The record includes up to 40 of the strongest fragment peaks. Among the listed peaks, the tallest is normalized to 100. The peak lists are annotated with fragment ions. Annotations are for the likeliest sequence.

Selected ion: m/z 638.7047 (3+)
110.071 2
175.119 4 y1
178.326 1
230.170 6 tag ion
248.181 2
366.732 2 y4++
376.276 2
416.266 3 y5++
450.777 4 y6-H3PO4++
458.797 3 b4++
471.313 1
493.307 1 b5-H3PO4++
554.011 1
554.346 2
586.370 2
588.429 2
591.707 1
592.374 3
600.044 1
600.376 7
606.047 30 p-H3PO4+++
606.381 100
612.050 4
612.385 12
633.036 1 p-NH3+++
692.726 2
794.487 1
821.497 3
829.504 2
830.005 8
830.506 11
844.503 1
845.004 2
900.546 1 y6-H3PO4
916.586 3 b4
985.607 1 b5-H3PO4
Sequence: [TMT6plex]-K[TMT6plex]TLDS[Phospho]VAK[TMT6plex]ER (confidence 90%)
Theoretical neutral mass: 1913.0956 Da | Mass error: -1.7 ppm | Intensity explained: 25% | Bonds covered: 4 of 9 | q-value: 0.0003 | Taxon: Mus musculus | Measured neutral mass: 1913.092 Da

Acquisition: Sample origin: Mus musculus. Conditions of this sample: strain: C57BL/6J; material: quadriceps muscle; extract: TiO2 phosphopeptide enrichment (acetyl-lysine flow-through); sex: male; mixed groups: young, aged, aged + Corylin, pooled reference. Protease: trypsin. These spectra were measured on Orbitrap Fusion Lumos.